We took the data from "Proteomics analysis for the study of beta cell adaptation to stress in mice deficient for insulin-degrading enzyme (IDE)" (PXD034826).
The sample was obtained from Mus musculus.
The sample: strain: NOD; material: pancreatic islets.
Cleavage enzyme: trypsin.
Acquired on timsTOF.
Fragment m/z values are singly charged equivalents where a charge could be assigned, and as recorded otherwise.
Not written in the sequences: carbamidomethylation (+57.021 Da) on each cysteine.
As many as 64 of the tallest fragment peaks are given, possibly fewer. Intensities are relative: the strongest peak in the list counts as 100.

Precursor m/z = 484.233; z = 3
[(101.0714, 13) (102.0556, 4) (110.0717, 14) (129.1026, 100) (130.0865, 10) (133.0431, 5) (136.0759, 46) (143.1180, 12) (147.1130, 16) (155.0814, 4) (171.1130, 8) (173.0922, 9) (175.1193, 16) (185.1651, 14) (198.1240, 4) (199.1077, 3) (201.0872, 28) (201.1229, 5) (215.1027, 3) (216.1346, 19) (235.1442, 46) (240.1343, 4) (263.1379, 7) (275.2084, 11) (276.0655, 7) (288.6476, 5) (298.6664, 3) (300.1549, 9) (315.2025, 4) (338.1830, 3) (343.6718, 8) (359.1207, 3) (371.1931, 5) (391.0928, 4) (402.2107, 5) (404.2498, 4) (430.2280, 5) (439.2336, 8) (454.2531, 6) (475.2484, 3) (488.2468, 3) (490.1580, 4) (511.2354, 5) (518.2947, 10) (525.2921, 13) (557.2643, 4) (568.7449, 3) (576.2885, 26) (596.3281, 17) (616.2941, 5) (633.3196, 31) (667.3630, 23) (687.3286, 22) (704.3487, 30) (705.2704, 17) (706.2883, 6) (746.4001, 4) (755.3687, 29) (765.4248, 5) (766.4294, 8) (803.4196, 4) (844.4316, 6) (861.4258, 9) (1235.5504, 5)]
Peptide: SKVDCDLDNEKK [99%]
Modifications: only the fixed ones
Monoisotopic mass: 1449.6770 Da
Bond coverage: 10 of 11
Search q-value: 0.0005
Protein match: Interferon-gamma-inducible GTPase Ifgga3 protein (Gm4841, E9QAA8)
Position in protein: 184-195
Species: Mus musculus
Precursor neutral mass: 1449.677 Da
Residues the ladder does not order: S1-K2
Fragment matches:
[(101.0714, 13)[n/a] (102.0556, 4)[imm(E)] (110.0717, 14)[n/a] (129.1026, 100)[y1-H2O] (130.0865, 10)[y1-NH3] (133.0431, 5)[imm(C(cam))] (136.0759, 46)[n/a] (143.1180, 12)[n/a] (147.1130, 16)[y1] (155.0814, 4)[n/a] (171.1130, 8)[n/a] (173.0922, 9)[n/a] (175.1193, 16)[n/a] (185.1651, 14)[n/a] (198.1240, 4)[b2-H2O] (199.1077, 3)[b2-NH3] (201.0872, 28)[n/a] (201.1229, 5)[n/a] (215.1027, 3)[n/a] (216.1346, 19)[b2] (235.1442, 46)[n/a] (240.1343, 4)[n/a] (263.1379, 7)[n/a] (275.2084, 11)[y2] (276.0655, 7)[n/a] (288.6476, 5)[n/a] (298.6664, 3)[n/a] (300.1549, 9)[n/a] (315.2025, 4)[b3] (338.1830, 3)[n/a] (343.6718, 8)[n/a] (359.1207, 3)[n/a] (371.1931, 5)[n/a] (391.0928, 4)[n/a] (402.2107, 5)[n/a] (404.2498, 4)[y3] (430.2280, 5)[b4] (439.2336, 8)[n/a] (454.2531, 6)[n/a] (475.2484, 3)[n/a] (488.2468, 3)[n/a] (490.1580, 4)[n/a] (511.2354, 5)[y8^2] (518.2947, 10)[y4] (525.2921, 13)[n/a] (557.2643, 4)[n/a] (568.7449, 3)[y9^2] (576.2885, 26)[n/a] (596.3281, 17)[n/a] (616.2941, 5)[y5-NH3] (633.3196, 31)[y5] (667.3630, 23)[n/a] (687.3286, 22)[n/a] (704.3487, 30)[n/a] (705.2704, 17)[n/a] (706.2883, 6)[n/a] (746.4001, 4)[y6] (755.3687, 29)[n/a] (765.4248, 5)[n/a] (766.4294, 8)[n/a] (803.4196, 4)[n/a] (844.4316, 6)[n/a] (861.4258, 9)[y7] (1235.5504, 5)[y10]]